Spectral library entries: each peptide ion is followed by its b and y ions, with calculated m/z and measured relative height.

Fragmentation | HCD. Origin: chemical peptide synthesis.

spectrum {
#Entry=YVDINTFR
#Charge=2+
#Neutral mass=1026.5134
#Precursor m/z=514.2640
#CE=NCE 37
175.119; 0.180 = y1
263.139; 0.130 = b2
322.187; 0.060 = y2
378.166; 0.110 = b3
423.235; 0.070 = y3
537.278; 0.220 = y4
650.362; 0.410 = y5
765.389; 1.000 = y6
864.457; 0.160 = y7
}

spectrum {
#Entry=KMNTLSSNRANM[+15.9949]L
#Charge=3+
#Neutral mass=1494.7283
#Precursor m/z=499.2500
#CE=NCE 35
132.102; 0.190 = y1
238.120; 0.010 = b4++
260.143; 0.060 = b2
279.137; 0.060 = y2
338.178; 0.030 = b6++
374.186; 0.060 = b3
393.180; 0.010 = y3
475.233; 0.340 = b4
516.766; 0.080 = b9++
552.285; 0.120 = b10++
588.317; 0.100 = b5
609.306; 1.000 = b11++
620.318; 0.030 = y5
675.349; 0.030 = b6
682.824; 0.130 = b12++
734.361; 0.040 = y6
821.393; 0.050 = y7
876.424; 0.020 = b8
908.425; 0.100 = y8
}

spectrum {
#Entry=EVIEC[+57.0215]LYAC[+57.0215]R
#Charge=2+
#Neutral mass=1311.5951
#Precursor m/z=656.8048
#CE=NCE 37
175.119; 0.400 = y1
229.118; 0.760 = b2
335.150; 0.150 = y2
342.202; 0.160 = b3
406.187; 0.460 = y3
471.245; 0.040 = b4
569.250; 0.770 = y4
682.334; 0.560 = y5
842.365; 0.990 = y6
971.407; 1.000 = y7
1084.491; 0.600 = y8
}

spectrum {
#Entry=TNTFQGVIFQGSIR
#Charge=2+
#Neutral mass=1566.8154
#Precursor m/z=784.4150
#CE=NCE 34
175.119; 0.140 = y1
216.098; 0.490 = b2
288.203; 0.030 = y2
317.146; 0.320 = b3
375.235; 0.030 = y3
432.257; 0.210 = y4
464.214; 0.040 = b4
560.315; 0.140 = y5
592.273; 0.010 = b5
649.294; 0.020 = b6
707.383; 0.460 = y6
748.362; 0.020 = b7
820.468; 0.640 = y7
919.536; 0.170 = y8
976.557; 1.000 = y9
1104.616; 0.580 = y10
1251.684; 0.260 = y11
1352.732; 0.120 = y12
}

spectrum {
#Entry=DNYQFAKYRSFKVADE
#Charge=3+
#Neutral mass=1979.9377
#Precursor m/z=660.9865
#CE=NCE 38
148.060; 0.330 = y1
230.077; 1.000 = b2
263.087; 0.440 = y2
334.124; 0.110 = y3
393.140; 0.230 = b3
433.193; 0.030 = y4
557.780; 0.100 = y9++
561.288; 0.060 = y5
621.828; 0.110 = y10++
657.346; 0.290 = y11++
730.880; 0.320 = y12++
774.883; 0.070 = b12++
794.910; 0.150 = y13++
795.388; 0.110 = y7
876.441; 0.080 = y14++
951.489; 0.040 = y8
1114.553; 0.100 = y9
1242.648; 0.050 = y10
1313.685; 0.120 = y11
1460.753; 0.050 = y12
}

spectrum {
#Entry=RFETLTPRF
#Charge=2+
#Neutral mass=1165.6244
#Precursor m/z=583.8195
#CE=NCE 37
166.086; 0.300 = y1
304.177; 0.080 = b2
374.703; 0.080 = b6++
419.240; 0.250 = y3
433.219; 0.270 = b3
501.280; 0.570 = b8++
520.288; 0.150 = y4
534.267; 0.350 = b4
633.372; 0.130 = y5
647.351; 0.540 = b5
734.420; 0.540 = y6
748.399; 1.000 = b6
845.452; 0.170 = b7
863.462; 0.800 = y7
1010.531; 0.520 = y8
}